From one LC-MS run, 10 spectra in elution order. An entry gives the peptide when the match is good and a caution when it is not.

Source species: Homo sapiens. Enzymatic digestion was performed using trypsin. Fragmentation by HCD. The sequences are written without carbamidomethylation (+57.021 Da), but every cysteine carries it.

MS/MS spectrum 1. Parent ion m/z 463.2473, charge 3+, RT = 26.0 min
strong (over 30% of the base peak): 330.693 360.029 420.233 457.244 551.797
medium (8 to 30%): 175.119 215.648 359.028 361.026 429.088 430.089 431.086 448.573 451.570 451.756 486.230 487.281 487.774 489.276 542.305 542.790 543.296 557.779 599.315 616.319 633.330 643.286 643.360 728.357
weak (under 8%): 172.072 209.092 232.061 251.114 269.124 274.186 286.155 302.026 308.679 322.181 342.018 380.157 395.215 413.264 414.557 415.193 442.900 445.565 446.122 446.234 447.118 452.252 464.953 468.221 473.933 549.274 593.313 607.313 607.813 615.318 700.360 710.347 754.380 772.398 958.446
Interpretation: EREALETERVR (99%)
Precursor error: -1.1 ppm; Explained intensity: 58%; Backbone bonds with an ion: 9 of 10; Observed mass: 1386.720 Da; Residues whose order the peaks leave open: T7-E8
What each peak is: 175.119 is y1, 215.648 is y3++, 269.124 is b2-NH3, 274.186 is y2, 322.181 is y5-NH3++, 330.693 is y5++, 395.215 is y6++, 413.264 is y3-NH3, 415.193 is b3, 420.233 is y10+++, 451.756 is y7++, 457.244 is precursor-H2O+++, 468.221 is b4-H2O, 486.230 is b4, 542.305 is y4-NH3, 542.790 is y9-H2O++, 543.296 is y9-H2O++ 13C, 551.797 is y9++, 557.779 is b9++, 599.315 is b5, 607.313 is b10++, 607.813 is b10++ 13C, 700.360 is a6, 710.347 is b6-H2O, 728.357 is b6, 772.398 is y6-NH3, 958.446 is b8

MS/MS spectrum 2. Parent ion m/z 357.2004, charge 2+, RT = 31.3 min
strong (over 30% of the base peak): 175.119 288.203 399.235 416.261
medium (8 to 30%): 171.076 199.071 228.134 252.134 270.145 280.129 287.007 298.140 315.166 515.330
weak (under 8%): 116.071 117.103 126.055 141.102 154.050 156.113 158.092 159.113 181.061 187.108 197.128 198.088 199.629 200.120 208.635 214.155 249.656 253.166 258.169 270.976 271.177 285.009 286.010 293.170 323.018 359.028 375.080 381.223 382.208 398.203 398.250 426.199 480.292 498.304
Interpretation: (pyro)-QSVQLR (90%)
Precursor error: -0.8 ppm; Explained intensity: 80%; Backbone bonds with an ion: 4 of 5; Observed mass: 712.386 Da; Residues whose order the peaks leave open: Q1-S2
What each peak is: 158.092 is y1-NH3, 159.113 is int. SV-CO, 171.076 is a2, 175.119 is y1, 181.061 is b2-H2O, 187.108 is int. SV, 199.071 is b2, 228.134 is int. VQ, 249.656 is y4-NH3++, 258.169 is y4++, 270.145 is a3, 271.177 is y2-NH3, 280.129 is b3-H2O, 288.203 is y2, 293.170 is y5-NH3++, 298.140 is b3, 315.166 is int. SVQ, 398.203 is a4, 398.250 is y3-H2O, 399.235 is y3-NH3, 416.261 is y3, 426.199 is b4, 498.304 is y4-NH3, 515.330 is y4

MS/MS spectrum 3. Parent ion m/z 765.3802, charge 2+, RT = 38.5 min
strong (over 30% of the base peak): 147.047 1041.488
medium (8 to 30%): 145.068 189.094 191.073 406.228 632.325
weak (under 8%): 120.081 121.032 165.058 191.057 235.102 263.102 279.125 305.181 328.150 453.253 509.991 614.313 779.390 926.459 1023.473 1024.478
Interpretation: (carb)-GLFKDFFPETGTK (90%)
Precursor error: -6.8 ppm; Explained intensity: 54%; Backbone bonds with an ion: 6 of 12; Observed mass: 1528.746 Da; Residues whose order the peaks leave open: G1-K4, P8-E9, G11-K13
What each peak is: 120.081 is immonium F, 263.102 is int. DF, 305.181 is y3, 328.150 is int. PET, 406.228 is y4, 614.313 is y6-H2O, 632.325 is y6, 779.390 is y7, 926.459 is y8, 1023.473 is y9-H2O, 1041.488 is y9

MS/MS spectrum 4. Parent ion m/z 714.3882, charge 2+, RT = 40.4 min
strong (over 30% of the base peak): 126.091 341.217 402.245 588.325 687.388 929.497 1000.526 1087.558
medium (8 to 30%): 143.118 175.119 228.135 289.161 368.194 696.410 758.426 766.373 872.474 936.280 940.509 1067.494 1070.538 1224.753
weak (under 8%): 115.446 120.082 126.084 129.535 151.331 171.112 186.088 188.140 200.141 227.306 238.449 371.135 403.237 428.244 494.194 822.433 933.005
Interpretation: (ac)-LGKSAGNAVWLNR (95%)
Precursor error: -4.4 ppm; Explained intensity: 76%; Backbone bonds with an ion: 10 of 12; Observed mass: 1426.762 Da; Residues whose order the peaks leave open: L1-K3
What each peak is: 143.118 is int. AV-CO, 171.112 is int. AV, 175.119 is y1, 186.088 is int. NA, 200.141 is int. LN-CO, 228.135 is int. LN, 289.161 is y2, 341.217 is b3, 402.245 is y3, 428.244 is b4, 588.325 is y4, 687.388 is y5, 758.426 is y6, 822.433 is b9-H2O, 872.474 is y7, 929.497 is y8, 1000.526 is y9, 1070.538 is y10-NH3, 1087.558 is y10

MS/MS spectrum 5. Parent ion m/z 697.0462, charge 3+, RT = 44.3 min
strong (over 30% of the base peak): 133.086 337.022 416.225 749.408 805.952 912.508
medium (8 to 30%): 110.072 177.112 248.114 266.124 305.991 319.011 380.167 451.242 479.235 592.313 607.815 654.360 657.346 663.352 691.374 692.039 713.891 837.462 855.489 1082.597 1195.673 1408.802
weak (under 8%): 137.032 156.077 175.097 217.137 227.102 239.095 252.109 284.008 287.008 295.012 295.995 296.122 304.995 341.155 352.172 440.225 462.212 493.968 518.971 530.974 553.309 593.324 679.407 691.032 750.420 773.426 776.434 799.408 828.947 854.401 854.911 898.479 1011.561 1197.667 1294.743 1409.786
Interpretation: AGHNVIALVGGATARLGDPSGR (90%)
Precursor error: -1.0 ppm; Explained intensity: 59%; Backbone bonds with an ion: 9 of 21; Observed mass: 2088.117 Da; Residues whose order the peaks leave open: A1-G2, G10-D18, P19-R22
What each peak is: 110.072 is immonium H, 248.114 is b3-H2O, 252.109 is int. HN, 266.124 is b3, 352.172 is a4, 380.167 is b4, 416.225 is y4, 451.242 is a5, 462.212 is b5-NH3, 479.235 is b5, 592.313 is b6, 607.815 is y13++, 654.360 is y20+++, 657.346 is y14++, 663.352 is b7, 691.374 is precursor-NH3+++, 713.891 is y15++, 749.408 is y16++, 776.434 is b8, 805.952 is y17++, 828.947 is b18-NH3++, 837.462 is b18++, 855.489 is y18++, 912.508 is y19++

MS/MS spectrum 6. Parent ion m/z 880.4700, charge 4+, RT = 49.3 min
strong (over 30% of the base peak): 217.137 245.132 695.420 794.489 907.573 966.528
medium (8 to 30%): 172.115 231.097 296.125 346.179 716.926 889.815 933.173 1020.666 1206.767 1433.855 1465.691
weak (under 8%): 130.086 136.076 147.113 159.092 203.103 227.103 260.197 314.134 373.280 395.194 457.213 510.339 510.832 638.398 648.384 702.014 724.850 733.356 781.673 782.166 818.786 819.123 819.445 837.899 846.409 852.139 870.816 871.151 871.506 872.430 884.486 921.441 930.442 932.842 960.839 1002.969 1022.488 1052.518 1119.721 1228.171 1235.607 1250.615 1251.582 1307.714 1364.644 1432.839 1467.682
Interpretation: GYRMITEGGVSINHQQVTNPESVLIVGQHILK isolated at M+1 (75%)
Observed mass: 3517.851 Da (M+1 peak)
What each peak is: 130.086 is y1-NH3, 136.076 is immonium Y, 147.113 is y1, 203.103 is int. TE-CO, 217.137 is int. MI-CO, 227.103 is int. PE, 231.097 is int. TE, 245.132 is int. MI, 260.197 is y2, 296.125 is int. PES-H2O, 314.134 is int. PES, 346.179 is int. MIT, 373.280 is y3, 510.339 is y4, 510.832 is y9++, 638.398 is y5, 695.420 is y6, 716.926 is y13++, 794.489 is y7, 818.786 is y22+++, 819.123 is y22+++ 13C, 870.816 is y24+++, 871.151 is y24+++ 13C, 889.815 is y25+++, 907.573 is y8, 932.842 is y26+++, 933.173 is y26+++ 13C, 966.528 is y27+++, 1020.666 is y9, 1119.721 is y10, 1206.767 is y11, 1432.839 is y13, 1433.855 is y13 13C

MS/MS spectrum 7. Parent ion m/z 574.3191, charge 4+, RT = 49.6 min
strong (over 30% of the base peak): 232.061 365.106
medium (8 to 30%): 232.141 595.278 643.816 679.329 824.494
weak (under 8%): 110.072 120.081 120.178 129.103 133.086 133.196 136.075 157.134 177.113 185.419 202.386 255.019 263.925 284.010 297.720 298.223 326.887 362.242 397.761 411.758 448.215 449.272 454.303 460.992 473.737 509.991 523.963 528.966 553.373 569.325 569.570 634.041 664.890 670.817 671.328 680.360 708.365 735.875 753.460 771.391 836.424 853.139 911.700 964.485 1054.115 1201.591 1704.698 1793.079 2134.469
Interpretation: ALRLGLEALAANHQQLFTDGR (90%)
Precursor error: +7.9 ppm; Explained intensity: 32%; Backbone bonds with an ion: 10 of 20; Observed mass: 2293.247 Da; Residues whose order the peaks leave open: A1-E7, A11-H13, T18-D19, G20-R21
What each peak is: 110.072 is immonium H, 120.081 is immonium F, 157.134 is a2, 232.141 is y2, 448.215 is y4, 473.737 is y8-H2O++, 595.278 is y5, 643.816 is y11++, 670.817 is y12-NH3++, 679.329 is y12++, 708.365 is y6, 735.875 is y13++, 753.460 is b7, 771.391 is y14++, 824.494 is b8, 836.424 is y7, 964.485 is y8

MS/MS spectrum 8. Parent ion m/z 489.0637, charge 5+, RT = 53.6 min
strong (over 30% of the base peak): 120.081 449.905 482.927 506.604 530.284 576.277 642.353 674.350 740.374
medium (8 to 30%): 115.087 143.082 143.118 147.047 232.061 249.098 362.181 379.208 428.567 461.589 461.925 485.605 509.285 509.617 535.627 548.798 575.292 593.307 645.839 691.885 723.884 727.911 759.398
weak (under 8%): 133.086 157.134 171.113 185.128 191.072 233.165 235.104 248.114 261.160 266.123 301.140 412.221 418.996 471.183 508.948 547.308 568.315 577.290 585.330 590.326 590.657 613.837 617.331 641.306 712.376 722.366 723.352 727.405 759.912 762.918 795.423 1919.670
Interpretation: QHLVDFLAAVGGHFRM(ox)GTLLSR (99%)
Precursor error: +1.0 ppm; Explained intensity: 77%; Backbone bonds with an ion: 11 of 21; Observed mass: 2440.282 Da; Residues whose order the peaks leave open: Q1-H2, V4-D5, F14-R22
What each peak is: 115.087 is int. AA-CO, 120.081 is immonium F, 143.082 is int. AA, 143.118 is int. AV-CO, 157.134 is int. LA-CO, 171.113 is int. AV, 185.128 is int. LA, 233.165 is int. FL-CO, 248.114 is b2-H2O, 249.098 is b2-NH3, 261.160 is int. FL, 266.123 is b2, 362.181 is b3-NH3, 379.208 is b3, 449.905 is y12+++, 482.927 is y13+++, 506.604 is y14+++, 530.284 is y15+++, 548.798 is y9++, 575.292 is b5-H2O, 576.277 is b5-NH3, 585.330 is y10-CH4SO++, 593.307 is b5, 613.837 is y11-CH4SO++, 617.331 is y10++, 642.353 is y12-CH4SO++, 645.839 is y11++, 674.350 is y12++, 691.885 is y13-CH4SO++, 712.376 is a6, 722.366 is b6-H2O, 723.352 is b6-NH3, 723.884 is y13++, 727.405 is y14-CH4SO++, 740.374 is b6, 759.398 is y14++

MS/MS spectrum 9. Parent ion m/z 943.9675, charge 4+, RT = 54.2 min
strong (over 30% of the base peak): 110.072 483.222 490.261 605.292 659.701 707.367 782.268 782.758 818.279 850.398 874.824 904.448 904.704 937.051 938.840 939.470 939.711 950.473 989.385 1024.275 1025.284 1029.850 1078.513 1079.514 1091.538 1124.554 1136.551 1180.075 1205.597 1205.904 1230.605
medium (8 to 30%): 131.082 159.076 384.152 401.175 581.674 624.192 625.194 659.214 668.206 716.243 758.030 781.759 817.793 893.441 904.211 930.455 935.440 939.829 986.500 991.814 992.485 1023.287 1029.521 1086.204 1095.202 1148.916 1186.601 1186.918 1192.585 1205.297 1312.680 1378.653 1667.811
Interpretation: SAGNAVWLNRDKTSPFELYQFFVRQPDDSVER isolated at M+1 (90%)
Explained intensity: 37%; Backbone bonds with an ion: 11 of 31; Observed mass: 3771.841 Da (M+1 peak); Residues whose order the peaks leave open: S1-A2, G3-A5, N9-K12, P15-L18, Y19-D27, S29-R32
What each peak is: 131.082 is a2, 159.076 is b2, 384.152 is b5-NH3, 401.175 is b5, 483.222 is b6-NH3, 490.261 is y4, 605.292 is y5, 707.367 is b13++, 758.030 is y18+++, 893.441 is y14++, 939.470 is precursor-NH3++++, 991.814 is y24+++, 1029.521 is y25+++, 1029.850 is y25+++ 13C, 1079.514 is y17-NH3++, 1091.538 is y26+++, 1124.554 is y27+++, 1136.551 is y18++, 1180.075 is y19++, 1230.605 is y20++, 1312.680 is b12

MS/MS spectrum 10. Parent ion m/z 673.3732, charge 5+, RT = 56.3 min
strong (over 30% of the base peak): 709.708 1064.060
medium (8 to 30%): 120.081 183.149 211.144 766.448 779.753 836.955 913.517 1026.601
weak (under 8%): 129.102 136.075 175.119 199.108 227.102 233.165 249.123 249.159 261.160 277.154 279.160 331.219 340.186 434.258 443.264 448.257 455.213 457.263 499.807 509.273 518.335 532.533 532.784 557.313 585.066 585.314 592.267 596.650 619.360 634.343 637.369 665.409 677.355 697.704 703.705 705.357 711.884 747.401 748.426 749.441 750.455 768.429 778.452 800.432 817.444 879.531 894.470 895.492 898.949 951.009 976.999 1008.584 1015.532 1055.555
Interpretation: YLKLFTFLPLPEIDHIMQLHVKEPERR (99%)
Precursor error: -2.3 ppm; Explained intensity: 83%; Backbone bonds with an ion: 17 of 26; Observed mass: 3361.830 Da; Residues whose order the peaks leave open: Y1-L2, K3-L4, F5-T6, M17-H20, V21-E23, P24-E25
What each peak is: 120.081 is immonium F, 136.075 is immonium Y, 175.119 is y1, 183.149 is int. LP-CO, 199.108 is int. PE-CO, 211.144 is int. LP, 227.102 is int. PE, 233.165 is int. LF-CO, 249.123 is int. FT, 249.159 is a2, 261.160 is int. LF, 277.154 is b2, 279.160 is y4++, 331.219 is y2, 340.186 is int. LPE, 448.257 is b7-H2O++, 455.213 is int. PEID, 457.263 is b7++, 509.273 is int. LFTF, 518.335 is b4, 557.313 is y4, 592.267 is int. PEIDH, 596.650 is y14+++, 634.343 is y15+++, 677.355 is y16+++, 705.357 is int. PEIDHI, 709.708 is y17+++, 711.884 is y11++, 747.401 is y18+++, 766.448 is b6, 768.429 is y12++, 779.753 is y19+++, 817.444 is b20+++, 836.955 is y13++, 894.470 is y14++, 913.517 is b7, 951.009 is y15++, 1008.584 is b8-H2O, 1015.532 is y16++, 1026.601 is b8, 1055.555 is y17-NH3++, 1064.060 is y17++